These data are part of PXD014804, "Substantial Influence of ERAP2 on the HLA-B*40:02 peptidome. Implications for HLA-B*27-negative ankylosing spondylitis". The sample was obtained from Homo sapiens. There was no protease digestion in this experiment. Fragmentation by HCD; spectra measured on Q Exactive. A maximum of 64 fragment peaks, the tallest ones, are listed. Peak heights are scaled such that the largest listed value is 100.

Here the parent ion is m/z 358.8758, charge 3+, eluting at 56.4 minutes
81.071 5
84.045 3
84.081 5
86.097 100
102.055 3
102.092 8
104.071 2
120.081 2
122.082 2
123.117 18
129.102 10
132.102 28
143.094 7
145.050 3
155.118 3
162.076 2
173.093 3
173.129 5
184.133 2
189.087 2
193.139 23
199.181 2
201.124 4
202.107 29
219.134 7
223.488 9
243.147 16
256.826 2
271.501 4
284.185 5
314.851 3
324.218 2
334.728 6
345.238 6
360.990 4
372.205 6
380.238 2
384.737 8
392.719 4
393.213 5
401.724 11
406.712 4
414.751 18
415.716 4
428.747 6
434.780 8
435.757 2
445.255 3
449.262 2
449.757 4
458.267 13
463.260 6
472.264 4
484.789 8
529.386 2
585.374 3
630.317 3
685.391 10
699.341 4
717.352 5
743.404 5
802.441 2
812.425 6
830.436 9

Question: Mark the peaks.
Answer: 132.102: y1 | 219.134: y2 | 630.317: b5 | 743.404: b6 | 372.205: b6 2+ | 428.747: b7 2+ | 472.264: b8 2+ | 201.124: y2-H2O | 463.260: b8-H2O 2+ | 189.087: a2 | 84.045: immonium E-H2O | 84.081: immonium K-NH3 | 86.097: immonium L/I | 102.055: immonium E

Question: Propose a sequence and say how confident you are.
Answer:
- SERKEILSL (confidence 95%)

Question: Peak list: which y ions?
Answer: y1 and y2.